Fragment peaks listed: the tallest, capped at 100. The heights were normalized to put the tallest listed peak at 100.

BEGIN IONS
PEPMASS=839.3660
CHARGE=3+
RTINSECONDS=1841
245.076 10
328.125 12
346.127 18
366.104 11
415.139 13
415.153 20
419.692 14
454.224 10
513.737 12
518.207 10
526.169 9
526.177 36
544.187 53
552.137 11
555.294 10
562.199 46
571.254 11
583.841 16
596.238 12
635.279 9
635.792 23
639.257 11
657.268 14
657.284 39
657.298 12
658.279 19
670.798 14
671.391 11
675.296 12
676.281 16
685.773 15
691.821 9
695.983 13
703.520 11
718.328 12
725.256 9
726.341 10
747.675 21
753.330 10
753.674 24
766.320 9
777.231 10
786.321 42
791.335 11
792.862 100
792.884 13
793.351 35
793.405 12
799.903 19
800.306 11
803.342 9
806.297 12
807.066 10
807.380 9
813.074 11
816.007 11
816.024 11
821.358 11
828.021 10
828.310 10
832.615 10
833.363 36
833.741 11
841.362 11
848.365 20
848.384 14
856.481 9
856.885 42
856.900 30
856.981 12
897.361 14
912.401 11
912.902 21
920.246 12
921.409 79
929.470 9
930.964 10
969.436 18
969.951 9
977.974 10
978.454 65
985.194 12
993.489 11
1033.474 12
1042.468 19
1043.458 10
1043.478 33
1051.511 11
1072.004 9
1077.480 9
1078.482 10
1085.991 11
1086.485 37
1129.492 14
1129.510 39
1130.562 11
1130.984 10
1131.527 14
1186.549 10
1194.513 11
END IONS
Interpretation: EESSELEQPFAQDTS[Phospho]SVGPDRK
Estimated probability: 35%
Could also be: EESSELEQPFAQDTSS[Phospho]VGPDRK (35%); EESSELEQPFAQDT[Phospho]SSVGPDRK (25%)
The fragments leave the site open.
Observed mass: 2515.076 Da
Identified fragments under the best match: 671.391 (y6), 513.737 (y9^2+ +TS[Phospho]S), 571.254 (y10^2+ +D), 635.279 (y11^2+ +Q), 670.798 (y12^2+ +A), 792.862 (y14^2+ +PF), 856.885 (y15^2+ +Q), 921.409 (y16^2+ +E), 1042.468 (y18^2+ +EL), 1085.991 (y19^2+ +S), 1129.510 (y20^2+ +S), 346.127 (b3 +EES), 562.199 (b5 +SE), 675.296 (b6 +L), 555.294 (y5-17), 848.365 (y15-17^2+), 912.401 (y16-18^2+), 912.902 (y16-17^2+), 969.436 (y17-17^2+), 993.489 (y18-98^2+), 1033.474 (y18-18^2+), 1077.480 (y19-17^2+), 415.153 (b4-18), 544.187 (b5-18), 657.268 (b6-18), 786.321 (b7-18), 833.363 (p-18^3+)

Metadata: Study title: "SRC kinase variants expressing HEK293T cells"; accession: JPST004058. Taxonomy: Homo sapiens. Experimental condition: strain: HEK293T; material: cell lysate; extract: TiO2 phosphopeptide enrichment. The proteins had been digested by trypsin.